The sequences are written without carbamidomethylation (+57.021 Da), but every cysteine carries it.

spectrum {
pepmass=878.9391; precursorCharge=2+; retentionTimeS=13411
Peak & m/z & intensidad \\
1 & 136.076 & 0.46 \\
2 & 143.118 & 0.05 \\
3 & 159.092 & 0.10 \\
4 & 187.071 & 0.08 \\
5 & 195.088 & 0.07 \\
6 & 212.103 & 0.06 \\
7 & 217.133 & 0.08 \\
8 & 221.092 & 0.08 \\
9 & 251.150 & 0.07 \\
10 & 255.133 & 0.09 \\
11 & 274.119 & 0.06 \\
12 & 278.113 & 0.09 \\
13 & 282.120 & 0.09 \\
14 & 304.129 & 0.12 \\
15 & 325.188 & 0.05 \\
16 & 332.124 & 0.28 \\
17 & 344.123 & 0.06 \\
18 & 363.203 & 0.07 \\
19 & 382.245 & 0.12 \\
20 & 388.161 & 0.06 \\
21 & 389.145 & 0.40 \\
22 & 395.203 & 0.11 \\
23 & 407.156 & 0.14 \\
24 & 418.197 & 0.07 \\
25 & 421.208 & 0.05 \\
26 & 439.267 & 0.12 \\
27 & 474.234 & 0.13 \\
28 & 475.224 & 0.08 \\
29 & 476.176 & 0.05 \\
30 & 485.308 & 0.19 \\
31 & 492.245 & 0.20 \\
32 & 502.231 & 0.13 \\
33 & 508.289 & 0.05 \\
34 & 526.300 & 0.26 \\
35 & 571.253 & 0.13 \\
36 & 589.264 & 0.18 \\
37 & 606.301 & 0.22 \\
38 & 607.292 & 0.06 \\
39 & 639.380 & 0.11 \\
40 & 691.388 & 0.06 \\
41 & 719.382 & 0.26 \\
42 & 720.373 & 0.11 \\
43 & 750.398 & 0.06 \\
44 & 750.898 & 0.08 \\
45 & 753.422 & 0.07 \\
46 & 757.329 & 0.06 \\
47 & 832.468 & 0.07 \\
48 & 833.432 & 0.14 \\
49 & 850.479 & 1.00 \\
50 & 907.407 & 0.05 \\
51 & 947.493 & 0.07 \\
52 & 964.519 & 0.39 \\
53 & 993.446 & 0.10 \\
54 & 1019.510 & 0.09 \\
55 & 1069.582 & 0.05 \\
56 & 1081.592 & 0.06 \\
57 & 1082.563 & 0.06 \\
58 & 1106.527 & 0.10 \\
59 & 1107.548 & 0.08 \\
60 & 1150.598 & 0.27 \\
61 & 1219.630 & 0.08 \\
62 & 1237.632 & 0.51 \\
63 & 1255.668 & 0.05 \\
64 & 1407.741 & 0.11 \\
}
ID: EGYGLSWNPNLSGHLL - 99%
Mods: none | Intensity explained: 68% | Bonds covered: 12 of 15 | Observed mass: 1755.864 Da
Peak labels:
136.076,Y immonium
159.092,W immonium
187.071,b2
195.088,internal-GH
212.103,internal-NP
221.092,internal-GY
251.150,internal-HL
274.119,internal-SW
278.113,internal-GYG
282.120,internal-SGH
325.188,internal-PNL
332.124,b3-H2O
382.245,y3
388.161,internal-SWN
389.145,b4-H2O
395.203,internal-LSGH
407.156,b4
421.208,internal-YGLS
439.267,y4
502.231,b5-H2O
508.289,y5-H2O
526.300,y5
589.264,b6-H2O
606.301,internal-PNLSGH
639.380,y6
753.422,y7
832.468,y8-H2O
850.479,y8
947.493,y9-NH3
964.519,y9
1150.598,y10
1219.630,y11-H2O
1237.632,y11
1407.741,y13

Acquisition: The sample was obtained from Homo sapiens. Sample details: material: peripheral blood mononuclear cell nuclear extract; treatment: none (nuclear proteome); extract: nuclear extract, FASP digest; method: label-free, UPS2 spike-in. Fragment ions were generated by HCD.